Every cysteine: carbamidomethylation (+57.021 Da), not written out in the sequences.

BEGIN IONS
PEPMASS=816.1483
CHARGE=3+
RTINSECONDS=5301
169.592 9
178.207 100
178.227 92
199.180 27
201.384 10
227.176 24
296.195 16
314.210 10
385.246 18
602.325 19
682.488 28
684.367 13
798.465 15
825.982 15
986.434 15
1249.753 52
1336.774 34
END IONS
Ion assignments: 199.180 is a2; 227.176 is b2; 296.195 is b3-H2O; 314.210 is b3; 385.246 is internal-LSIA; 682.488 is y6; 1249.753 is y11; 1336.774 is y12
Rank 1: ILSIAAEVAK(gg)SPEQNVPVILLK
Posterior probability: 0.60
Neutral mass: 2445.423 Da

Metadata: Organism: Homo sapiens. Sample conditions: strain: HEK293T; material: cells; extract: K-ε-GG ubiquitin remnant peptide enrichment. Proteins were cut into peptides with trypsin. Instrument: Orbitrap Fusion Lumos; fragmentation: HCD.